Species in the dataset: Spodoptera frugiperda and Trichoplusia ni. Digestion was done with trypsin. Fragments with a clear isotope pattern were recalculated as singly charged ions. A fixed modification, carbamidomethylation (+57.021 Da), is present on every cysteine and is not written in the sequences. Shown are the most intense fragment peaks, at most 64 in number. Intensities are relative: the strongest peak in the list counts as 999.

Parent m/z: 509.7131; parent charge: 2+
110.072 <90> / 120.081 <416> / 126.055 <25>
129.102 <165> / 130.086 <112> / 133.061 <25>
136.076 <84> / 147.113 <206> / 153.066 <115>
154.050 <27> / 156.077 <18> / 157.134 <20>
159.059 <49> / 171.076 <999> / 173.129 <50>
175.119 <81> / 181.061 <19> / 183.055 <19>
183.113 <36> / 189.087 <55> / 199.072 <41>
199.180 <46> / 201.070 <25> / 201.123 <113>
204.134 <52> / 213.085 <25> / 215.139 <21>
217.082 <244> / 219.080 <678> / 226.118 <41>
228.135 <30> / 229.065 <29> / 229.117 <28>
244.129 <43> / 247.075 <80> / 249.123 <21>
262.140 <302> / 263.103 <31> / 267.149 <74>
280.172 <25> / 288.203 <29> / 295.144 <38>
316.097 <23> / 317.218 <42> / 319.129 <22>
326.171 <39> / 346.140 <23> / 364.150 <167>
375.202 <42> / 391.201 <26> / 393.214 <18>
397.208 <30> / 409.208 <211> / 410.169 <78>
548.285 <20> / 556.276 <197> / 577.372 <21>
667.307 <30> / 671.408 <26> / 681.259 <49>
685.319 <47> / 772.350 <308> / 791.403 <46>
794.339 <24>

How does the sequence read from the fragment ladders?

Neutral precursor mass: 1017.412 Da, from m/z 509.7131 at charge 2+.

y ladder from the C-terminus, baseline water + proton = 19.018:
y1 147.113: +128.095 = K
y2 262.140: +115.027 = D
y3 409.208: +147.068 = F
y4 556.276: +147.068 = F
y5 685.319: +129.043 = E
y6 772.350: +87.031 = S
Step from the last y ion to MH+: 246.07 = a gap that may be D + M (this step gives no order)

Together the steps give <246.07>SEFFDK, with each open stretch written as its mass.

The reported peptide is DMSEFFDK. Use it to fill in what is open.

- DM: calculated 246.067, observed 246.07
Total: 1017.411 Da calculated, 1017.412 Da from the precursor.

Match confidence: 0.99
Annotation: 219.080 a2+, 120.081 imm F, 772.350 y6+, 262.140 y2+, 217.082 internal SE, 409.208 y3+, 147.113 y1+, 556.276 y4+, 364.150 internal SEF, 129.102 y1-H2O+, 130.086 y1-NH3+, 247.075 b2+, 410.169 internal FFD, 267.149 internal FF-CO, 189.087 internal SE-CO, 685.319 y5+, 244.129 y2-H2O+, 199.072 internal SE-H2O, 295.144 internal FF, 263.103 internal FD, 667.307 y5-H2O+, 229.065 b2-H2O+, 391.201 y3-H2O+, 346.140 internal SEF-H2O, 316.097 b3-H2O+